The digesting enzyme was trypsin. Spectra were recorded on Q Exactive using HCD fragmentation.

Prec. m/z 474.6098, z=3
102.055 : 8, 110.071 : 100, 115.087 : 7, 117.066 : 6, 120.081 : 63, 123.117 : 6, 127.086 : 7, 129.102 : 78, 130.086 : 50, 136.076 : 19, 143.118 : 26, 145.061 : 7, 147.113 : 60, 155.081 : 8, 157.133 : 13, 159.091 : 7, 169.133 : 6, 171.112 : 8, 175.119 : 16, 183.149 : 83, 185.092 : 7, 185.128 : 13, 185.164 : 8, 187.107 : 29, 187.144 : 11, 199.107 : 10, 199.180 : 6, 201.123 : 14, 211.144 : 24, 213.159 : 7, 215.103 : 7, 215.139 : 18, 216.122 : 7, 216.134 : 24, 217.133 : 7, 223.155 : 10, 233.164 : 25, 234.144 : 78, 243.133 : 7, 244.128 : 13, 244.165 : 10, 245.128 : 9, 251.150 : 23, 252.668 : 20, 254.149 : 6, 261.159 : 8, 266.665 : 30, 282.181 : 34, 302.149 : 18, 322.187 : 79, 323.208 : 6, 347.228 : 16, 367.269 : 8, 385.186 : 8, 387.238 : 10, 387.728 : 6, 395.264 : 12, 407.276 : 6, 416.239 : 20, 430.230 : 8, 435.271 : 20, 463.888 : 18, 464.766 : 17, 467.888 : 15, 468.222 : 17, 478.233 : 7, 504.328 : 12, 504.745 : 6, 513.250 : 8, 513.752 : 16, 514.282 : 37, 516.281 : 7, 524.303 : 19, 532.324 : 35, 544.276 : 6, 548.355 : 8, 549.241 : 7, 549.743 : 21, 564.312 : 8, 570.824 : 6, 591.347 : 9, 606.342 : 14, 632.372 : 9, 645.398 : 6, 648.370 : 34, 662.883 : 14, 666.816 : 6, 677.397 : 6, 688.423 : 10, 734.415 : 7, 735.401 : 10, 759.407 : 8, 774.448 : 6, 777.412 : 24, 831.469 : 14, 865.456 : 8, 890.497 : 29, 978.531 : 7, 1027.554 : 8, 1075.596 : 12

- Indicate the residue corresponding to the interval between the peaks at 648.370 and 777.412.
  Between the peaks lies a gap of 129.042, matching glutamate (E), for which the residue mass is 129.043.

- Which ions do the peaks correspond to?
  147.113: y1 +K
234.144: y2 +S
347.228: y3 +I
591.347: y5 +PF
648.370: y6 +G
777.412: y7 +E
890.497: y8 +L
1027.554: y9 +H
514.282: y9++
570.824: y10++ +L
606.342: y11++ +A
662.883: y12++ +L
211.144: b2 +PL
282.181: b3 +A
395.264: b4 +L
532.324: b5 +H
266.665: b5++
323.208: b6++ +L
774.448: b7 +E
387.728: b7++
831.469: b8 +G
416.239: b8++
464.766: b9++ +P
1075.596: b10 +F
129.102: y1-H2O
130.086: y1-NH3
216.134: y2-H2O
759.407: y7-H2O
183.149: a2
367.269: a4
504.328: a5
127.086: GP-CO internal
155.081: GP internal
157.133: LA-CO internal
185.128: LA internal
201.123: IS internal
215.139: LE-CO internal
217.133: PF-CO internal
223.155: LH-CO internal
233.164: FI-CO internal
243.133: LE internal
245.128: PF internal
251.150: LH internal
261.159: FI internal
302.149: GPF internal
322.187: ALH internal
435.271: LALH internal
102.055: Imm-E
110.071: Imm-H
120.081: Imm-F

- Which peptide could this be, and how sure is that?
  - PLALHLEGPFISK (99%)

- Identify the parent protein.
  N-acetylglucosamine-6-phosphate deacetylase (nagA2, B5Y679, Coprothermobacter proteolyticus), residues 128 to 140.

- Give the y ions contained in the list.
  y1, y2, y3, y5, y6, y7, y8, y9, y10, y11 and y12.